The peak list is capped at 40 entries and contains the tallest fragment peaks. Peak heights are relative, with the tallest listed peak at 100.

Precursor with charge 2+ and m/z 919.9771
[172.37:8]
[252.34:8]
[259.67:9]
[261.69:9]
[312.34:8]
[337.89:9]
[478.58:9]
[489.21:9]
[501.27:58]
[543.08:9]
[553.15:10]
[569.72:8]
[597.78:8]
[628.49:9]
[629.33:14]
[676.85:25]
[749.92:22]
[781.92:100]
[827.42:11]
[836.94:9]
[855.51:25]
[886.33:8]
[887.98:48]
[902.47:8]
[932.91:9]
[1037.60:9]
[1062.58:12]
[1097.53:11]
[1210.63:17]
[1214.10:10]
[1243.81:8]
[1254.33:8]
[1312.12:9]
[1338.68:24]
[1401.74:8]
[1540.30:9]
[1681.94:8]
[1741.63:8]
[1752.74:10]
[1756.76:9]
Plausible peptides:
* FEPLHNM(ox)VLIQPQEK [highly likely]
Modifications: oxidation on M7
Mass error: -0.0 ppm
Intensity explained: 58%
Backbone bonds with an ion: 6 of 14
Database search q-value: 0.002
Observed mass: 1837.940 Da
Residues whose order the peaks leave open: F1-E2, P3-L4, H5-V8, P12-K15
Fragment assignments:
501.27: y4
629.33: y5
676.85: y11²⁺
749.92: y13-CH4SO²⁺
781.92: y13²⁺
855.51: y7
887.98: precursor-CH4SO²⁺
1037.60: y9-CH4SO
1097.53: b9
1210.63: b10
1338.68: b11

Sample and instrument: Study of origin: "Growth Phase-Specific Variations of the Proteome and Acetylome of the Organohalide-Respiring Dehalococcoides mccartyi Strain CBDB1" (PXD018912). Sampled organism(s): Dehalococcoides mccartyi CBDB1. Sample conditions: strain: CBDB1; material: cells; medium: carbonate-buffered synthetic medium with acetate, hydrogen and 1,2,3-trichlorobenzene. Proteins were proteolysed with trypsin.